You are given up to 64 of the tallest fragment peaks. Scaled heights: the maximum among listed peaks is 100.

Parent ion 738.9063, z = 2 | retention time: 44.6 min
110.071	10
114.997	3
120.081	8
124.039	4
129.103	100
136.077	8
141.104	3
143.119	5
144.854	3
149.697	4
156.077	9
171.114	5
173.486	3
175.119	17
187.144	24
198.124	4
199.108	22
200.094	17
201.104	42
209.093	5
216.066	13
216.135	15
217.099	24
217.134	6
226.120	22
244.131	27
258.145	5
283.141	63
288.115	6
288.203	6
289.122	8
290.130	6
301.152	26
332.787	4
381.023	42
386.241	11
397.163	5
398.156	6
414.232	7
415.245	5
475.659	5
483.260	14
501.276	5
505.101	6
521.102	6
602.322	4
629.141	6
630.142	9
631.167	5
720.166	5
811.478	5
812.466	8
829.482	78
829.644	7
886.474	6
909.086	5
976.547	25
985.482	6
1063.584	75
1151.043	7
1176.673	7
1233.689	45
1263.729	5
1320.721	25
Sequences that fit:
1. [+57.0215]-VSGISFPTTELLR (moderate)
Neutral mass: 1475.798 Da
Peak annotations:
* 120.08 = imm F
* 129.10 = a(1)
* 143.12 = internal GI-CO
* 171.11 = internal GI
* 175.12 = y(1)
* 199.11 = internal PT
* 216.14 = a(2)
* 226.12 = b(2)-H2O
* 244.13 = b(2)
* 258.15 = internal SGI
* 283.14 = b(3)-H2O
* 288.20 = y(2)
* 301.15 = b(3)
* 386.24 = a(4)
* 414.23 = b(4)
* 415.25 = y(7)^2
* 483.26 = b(5)-H2O
* 501.28 = b(5)
* 811.48 = y(7)-H2O
* 812.47 = y(7)-NH3
* 829.48 = y(7)
* 976.55 = y(8)
* 1063.58 = y(9)
* 1176.67 = y(10)
* 1233.69 = y(11)
* 1320.72 = y(12)

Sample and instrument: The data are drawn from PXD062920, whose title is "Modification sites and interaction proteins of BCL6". The sample material stems from Homo sapiens. BCL6 immunoprecipitation, gel band excision, in-gel trypsin digestion; LC-MS/MS on Orbitrap Fusion Lumos. Recorded for this sample: material: BCL6 immunocomplex gel band; extract: BCL6 immunoprecipitation, in-gel trypsin digest; treatment: bait: BCL6. Enzyme used for proteolysis: trypsin. How were the spectra acquired? On Orbitrap Fusion Lumos, using HCD.